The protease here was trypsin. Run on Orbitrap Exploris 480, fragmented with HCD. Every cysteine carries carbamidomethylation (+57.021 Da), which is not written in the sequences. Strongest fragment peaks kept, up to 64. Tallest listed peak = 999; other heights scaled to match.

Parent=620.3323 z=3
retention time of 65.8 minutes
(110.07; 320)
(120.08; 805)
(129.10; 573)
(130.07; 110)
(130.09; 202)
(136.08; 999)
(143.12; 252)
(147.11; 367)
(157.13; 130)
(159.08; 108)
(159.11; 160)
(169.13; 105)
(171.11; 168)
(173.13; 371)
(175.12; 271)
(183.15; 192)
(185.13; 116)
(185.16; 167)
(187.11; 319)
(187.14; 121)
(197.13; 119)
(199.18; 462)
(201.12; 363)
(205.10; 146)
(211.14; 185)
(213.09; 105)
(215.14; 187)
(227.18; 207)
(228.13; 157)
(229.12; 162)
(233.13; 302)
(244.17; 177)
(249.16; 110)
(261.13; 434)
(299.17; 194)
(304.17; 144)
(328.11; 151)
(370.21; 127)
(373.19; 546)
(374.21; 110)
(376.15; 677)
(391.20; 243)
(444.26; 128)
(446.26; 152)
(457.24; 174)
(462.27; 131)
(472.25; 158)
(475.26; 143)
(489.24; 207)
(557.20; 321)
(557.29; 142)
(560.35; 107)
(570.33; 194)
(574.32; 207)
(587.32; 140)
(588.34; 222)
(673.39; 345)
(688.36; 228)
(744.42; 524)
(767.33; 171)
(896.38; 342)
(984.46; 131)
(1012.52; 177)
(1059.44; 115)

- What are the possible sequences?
  PLYTLPDDSLAVQAVEK, probability 99%

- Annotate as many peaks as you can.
  129.10: y1-H2O, 130.09: y1-NH3, 136.08: imm Y, 147.11: y1, 183.15: a2, 211.14: b2, 299.17: AVQ internal, 328.11: PDD internal, 370.21: AVQA internal, 374.21: b3, 446.26: y4, 457.24: b4-H2O, 475.26: b4, 557.29: y5-NH3, 560.35: a5, 570.33: b5-H2O, 574.32: y5, 588.34: b5, 673.39: y6, 744.42: y7, 984.46: b9-H2O

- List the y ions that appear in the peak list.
  y1, y4, y5, y6 and y7.

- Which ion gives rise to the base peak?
  The ion imm Y gives the peak at m/z 136.08; it corresponds to the immonium ion of tyrosine.

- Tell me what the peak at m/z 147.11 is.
  m/z: 147.11 | Ion: y1 | Description: the last residue (K), charge 1+

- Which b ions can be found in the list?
  b2, b3, b4 and b5.